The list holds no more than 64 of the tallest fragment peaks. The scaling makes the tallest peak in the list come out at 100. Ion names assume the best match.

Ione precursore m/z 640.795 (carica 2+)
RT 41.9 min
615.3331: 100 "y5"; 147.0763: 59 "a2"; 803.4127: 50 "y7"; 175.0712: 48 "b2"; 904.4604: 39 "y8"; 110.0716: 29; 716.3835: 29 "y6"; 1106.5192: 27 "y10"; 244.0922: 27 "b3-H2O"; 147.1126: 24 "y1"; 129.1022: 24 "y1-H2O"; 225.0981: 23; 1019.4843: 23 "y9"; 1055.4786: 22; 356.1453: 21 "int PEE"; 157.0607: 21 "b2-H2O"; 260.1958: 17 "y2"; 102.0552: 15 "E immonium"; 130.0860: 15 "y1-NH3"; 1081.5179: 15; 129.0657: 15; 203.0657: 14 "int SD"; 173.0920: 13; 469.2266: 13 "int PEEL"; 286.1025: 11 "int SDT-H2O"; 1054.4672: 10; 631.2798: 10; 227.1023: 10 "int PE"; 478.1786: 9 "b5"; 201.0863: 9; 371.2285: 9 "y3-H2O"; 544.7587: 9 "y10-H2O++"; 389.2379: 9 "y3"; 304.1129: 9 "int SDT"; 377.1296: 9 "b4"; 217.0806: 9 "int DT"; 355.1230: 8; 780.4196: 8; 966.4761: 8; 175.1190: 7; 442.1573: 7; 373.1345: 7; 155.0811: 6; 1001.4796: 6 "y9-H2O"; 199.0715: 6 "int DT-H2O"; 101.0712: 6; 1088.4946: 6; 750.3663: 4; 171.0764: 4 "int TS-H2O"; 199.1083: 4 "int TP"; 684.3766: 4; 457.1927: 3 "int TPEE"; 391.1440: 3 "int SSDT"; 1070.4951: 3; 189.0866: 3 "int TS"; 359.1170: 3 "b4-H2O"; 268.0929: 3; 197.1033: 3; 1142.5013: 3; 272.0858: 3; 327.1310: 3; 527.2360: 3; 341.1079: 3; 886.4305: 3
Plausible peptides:
1) SSSDTSTPEELK [very high, 99%]
Modified residues: none | Monoisotopic mass: 1279.5780 Da | Share of listed intensity explained: 74% | Backbone bonds with an ion: 9 of 11 | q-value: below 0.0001 | Neutral mass: 1279.575 Da | Stretches of unproven order: P8-E9

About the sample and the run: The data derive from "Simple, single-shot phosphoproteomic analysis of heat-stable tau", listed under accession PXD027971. Species in the dataset: Macaca mulatta and Rattus norvegicus. Enzymatic digestion was performed using trypsin. Data acquired on Q Exactive.